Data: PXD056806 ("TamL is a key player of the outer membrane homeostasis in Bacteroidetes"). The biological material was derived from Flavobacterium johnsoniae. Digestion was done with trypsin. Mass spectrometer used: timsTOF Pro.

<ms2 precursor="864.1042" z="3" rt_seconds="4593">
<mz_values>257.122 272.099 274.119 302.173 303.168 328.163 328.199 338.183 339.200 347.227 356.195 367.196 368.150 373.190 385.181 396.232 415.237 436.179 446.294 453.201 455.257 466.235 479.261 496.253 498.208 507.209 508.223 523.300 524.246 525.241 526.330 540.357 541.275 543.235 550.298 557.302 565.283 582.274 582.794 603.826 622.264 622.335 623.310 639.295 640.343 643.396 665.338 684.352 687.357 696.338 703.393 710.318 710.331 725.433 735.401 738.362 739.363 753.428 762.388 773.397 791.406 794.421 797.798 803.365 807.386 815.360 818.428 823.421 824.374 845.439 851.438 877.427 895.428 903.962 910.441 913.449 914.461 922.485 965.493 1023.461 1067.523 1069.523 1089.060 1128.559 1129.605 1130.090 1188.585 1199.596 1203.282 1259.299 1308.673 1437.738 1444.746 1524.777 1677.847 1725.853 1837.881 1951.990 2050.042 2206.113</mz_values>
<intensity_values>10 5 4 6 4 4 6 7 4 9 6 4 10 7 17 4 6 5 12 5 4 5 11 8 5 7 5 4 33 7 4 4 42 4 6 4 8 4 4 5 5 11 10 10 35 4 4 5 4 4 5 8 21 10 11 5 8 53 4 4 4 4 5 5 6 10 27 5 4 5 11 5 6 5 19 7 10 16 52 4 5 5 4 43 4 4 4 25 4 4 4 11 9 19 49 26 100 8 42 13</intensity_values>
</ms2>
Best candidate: GQAQGVVIC(cam)PGPNLAYFDQEVSLK
Confidence in the match: 0.99
PTMs: carbamidomethylation on C9
Elemental formula: C115H180N30O36S
Monoisotopic mass: 2589.2897 Da
Error: +0.4 ppm
Backbone bonds with an ion: 14 of 23
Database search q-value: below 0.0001
Residues whose order the peaks leave open: G1-A3, G5-V6, P10-G11, P12-L14, Q19-E20, S22-K24
Fragment assignments: 347.23 y3+; 446.29 y4+; 703.39 y6+; 818.43 y7+; 965.49 y8+; 1128.56 y9+; 1199.60 y10+; 762.39 y13++; 1677.85 y15+; 1837.88 y16+; 2050.04 y18+; 2206.11 y20+; 257.12 b3+; 385.18 b4+; 541.28 b6+; 640.34 b7+; 753.43 b8+; 913.45 b9+; 1067.52 b11+; 910.44 y16-H2O++; 368.15 b4-NH3+; 524.25 b6-NH3+; 622.34 b7-H2O+; 623.31 b7-NH3+; 735.40 b8-H2O+; 895.43 b9-H2O+; 1444.75 b15-H2O+; 725.43 a8+; 328.16 int QAQ; 356.20 int AQGV; 373.19 int VIC(cam); 479.26 int PGPNL; 550.30 int PGPNLA